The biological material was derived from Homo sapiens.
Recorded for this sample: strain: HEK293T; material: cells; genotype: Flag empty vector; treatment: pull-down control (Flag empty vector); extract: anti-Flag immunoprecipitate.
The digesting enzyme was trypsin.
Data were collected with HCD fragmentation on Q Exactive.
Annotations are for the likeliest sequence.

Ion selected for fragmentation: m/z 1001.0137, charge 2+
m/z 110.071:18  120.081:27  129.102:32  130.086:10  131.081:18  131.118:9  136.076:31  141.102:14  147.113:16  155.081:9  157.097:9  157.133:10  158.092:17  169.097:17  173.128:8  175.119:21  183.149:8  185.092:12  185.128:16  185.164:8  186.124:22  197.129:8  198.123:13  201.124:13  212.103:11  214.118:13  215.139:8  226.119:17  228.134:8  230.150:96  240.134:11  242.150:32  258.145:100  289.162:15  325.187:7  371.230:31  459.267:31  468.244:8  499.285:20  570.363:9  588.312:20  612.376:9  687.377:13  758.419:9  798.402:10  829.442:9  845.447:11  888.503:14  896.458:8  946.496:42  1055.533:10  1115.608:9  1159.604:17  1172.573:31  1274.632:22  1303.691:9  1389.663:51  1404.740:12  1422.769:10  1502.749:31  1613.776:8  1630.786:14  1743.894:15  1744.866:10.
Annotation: y1 +R at 175.119, y2 +N at 289.162, y4 +GI at 459.267, y5 +E at 588.312, y6 +V at 687.377, y7 +A at 758.419, y8 +S at 845.447, y9 +T at 946.496, y11 +NV at 1159.604, y12 +D at 1274.632, y13 +D at 1389.663, y14 +I at 1502.749, y15 +Q at 1630.786, y16 +L at 1743.894, b2 +(cam)-TV at 258.145, b3 +L at 371.230, b4 +Q at 499.285, b5 +I at 612.376, b9 at 1055.533, y1-NH3 at 158.092, y15-NH3 at 1613.776, b2-H2O at 240.134, a1 at 131.081, a2 at 230.150, VT-CO internal at 173.128, NV-CO internal at 186.124, VT internal at 201.124, NV internal at 214.118, IN internal at 228.134, LQ internal at 242.150
Potential peptides:
1. (cam)-TVLQIDDNVTSAVEGINR: 65%